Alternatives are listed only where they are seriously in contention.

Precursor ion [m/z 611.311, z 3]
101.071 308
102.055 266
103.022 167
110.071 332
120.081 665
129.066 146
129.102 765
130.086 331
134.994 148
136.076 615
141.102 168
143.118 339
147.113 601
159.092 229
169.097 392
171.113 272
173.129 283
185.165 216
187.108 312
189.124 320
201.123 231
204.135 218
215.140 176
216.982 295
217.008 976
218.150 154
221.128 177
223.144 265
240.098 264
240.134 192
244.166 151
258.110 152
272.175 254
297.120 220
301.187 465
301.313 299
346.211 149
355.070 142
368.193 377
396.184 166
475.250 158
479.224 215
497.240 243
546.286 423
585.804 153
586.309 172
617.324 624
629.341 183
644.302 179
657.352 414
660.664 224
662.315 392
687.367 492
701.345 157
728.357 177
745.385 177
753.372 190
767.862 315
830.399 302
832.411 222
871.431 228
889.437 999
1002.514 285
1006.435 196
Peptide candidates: {"EQGVTFPAIGSQAAEQAK": "firm, 99%"}
Modified residues: none
Calculated monoisotopic mass: 1830.9112 Da
Matched intensity: 53%
Backbone bonds with an ion: 12 of 17
Observed mass: 1830.911 Da
Order taken from the database: E1-Q2, G3-F6, P7-A8
Assigned peaks: 101.071 is immonium Q, 102.055 is a1, 120.081 is immonium F, 129.102 is y1-H2O, 130.086 is y1-NH3, 141.102 is int. PA-CO, 143.118 is int. IG-CO, 147.113 is y1, 169.097 is int. PA, 171.113 is int. IG, 201.123 is y2-NH3, 218.150 is y2, 240.098 is b2-H2O, 258.110 is b2, 297.120 is b3-H2O, 346.211 is y3, 396.184 is b4-H2O, 475.250 is y4, 497.240 is b5-H2O, 546.286 is y5, 585.804 is y12 2+, 586.309 is y12 2+ isotope, 617.324 is y6, 644.302 is b6-H2O, 662.315 is b6, 701.345 is y14-NH3 2+, 728.357 is y7-NH3, 745.385 is y7, 830.399 is b8, 832.411 is y8, 871.431 is y9-H2O, 889.437 is y9, 1002.514 is y10

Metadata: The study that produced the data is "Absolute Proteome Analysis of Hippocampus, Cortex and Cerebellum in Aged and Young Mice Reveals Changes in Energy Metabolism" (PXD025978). The sample was sourced from Mus musculus. Experimental condition: strain: C57BL/10J; extract: SDS lysate, MED FASP LysC and trypsin digest. Cleaved with trypsin. Fragmentation was carried out by HCD, with Q Exactive HF as the instrument.